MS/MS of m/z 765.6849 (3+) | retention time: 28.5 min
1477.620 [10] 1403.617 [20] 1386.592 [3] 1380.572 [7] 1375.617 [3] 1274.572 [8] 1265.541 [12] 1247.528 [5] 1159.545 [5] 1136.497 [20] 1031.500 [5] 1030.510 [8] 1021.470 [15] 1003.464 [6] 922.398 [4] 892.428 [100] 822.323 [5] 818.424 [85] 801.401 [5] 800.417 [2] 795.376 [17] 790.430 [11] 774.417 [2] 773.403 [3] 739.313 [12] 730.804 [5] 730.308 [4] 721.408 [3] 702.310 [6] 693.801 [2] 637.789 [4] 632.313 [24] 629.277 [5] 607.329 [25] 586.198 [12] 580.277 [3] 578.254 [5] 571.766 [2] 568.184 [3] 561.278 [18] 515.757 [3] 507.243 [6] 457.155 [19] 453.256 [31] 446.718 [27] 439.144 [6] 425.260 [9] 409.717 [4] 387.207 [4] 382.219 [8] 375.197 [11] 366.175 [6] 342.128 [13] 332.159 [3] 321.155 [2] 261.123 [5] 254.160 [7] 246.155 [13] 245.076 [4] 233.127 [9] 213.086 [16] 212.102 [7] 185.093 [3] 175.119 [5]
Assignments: 175.119 (y1) | 246.155 (y2) | 375.197 (y3) | 561.278 (y4) | 632.313 (y5) | 795.376 (y6) | 892.428 (y7) | 446.718 (y7^2) | 1021.470 (y8) | 1136.497 (y9) | 1265.541 (y10) | 1380.572 (y11) | 1477.620 (y12) | 739.313 (y12^2) | 254.160 (b2) | 382.219 (b3) | 453.256 (b4) | 607.329 (b6) | 818.424 (b8) | 409.717 (b8^2) | 1030.510 (b10) | 515.757 (b10^2) | 1159.545 (b11) | 580.277 (b11^2) | 1274.572 (b12) | 637.789 (b12^2) | 1403.617 (b13) | 702.310 (b13^2) | 1003.464 (y8-H2O) | 1247.528 (y10-H2O) | 730.308 (y12-H2O^2) | 730.804 (y12-NH3^2) | 800.417 (b8-H2O) | 801.401 (b8-NH3) | 507.243 (b10-NH3^2) | 571.766 (b11-NH3^2) | 629.277 (b12-NH3^2) | 1386.592 (b13-NH3) | 693.801 (b13-NH3^2) | 425.260 (a4) | 790.430 (a8) | 1375.617 (a13) | 185.093 (PD-CO internal) | 212.102 (PN internal) | 213.086 (PD internal) | 233.127 (PY-CO internal) | 245.076 (DE internal) | 261.123 (PY internal) | 332.159 (PYA internal) | 342.128 (PDE internal) | 366.175 (PGPN internal) | 457.155 (PDED internal) | 578.254 (PGPNPD internal) | 586.198 (PDEDE internal)
Sequences that fit:
1) RPQAPGPNPDEDEPYAWEAR - firm, 99%
Mods: none
Formula: C100H143N29O34
Intensity explained: 95%
Observed mass: 2294.033 Da
Order taken from the database: R1-P2, P5-G6, P7-N8

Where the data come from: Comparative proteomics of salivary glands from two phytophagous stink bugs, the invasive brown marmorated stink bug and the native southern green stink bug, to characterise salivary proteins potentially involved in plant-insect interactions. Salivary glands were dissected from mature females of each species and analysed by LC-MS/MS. Proteolytic enzyme: trypsin. Spectrometer: Q Exactive Plus.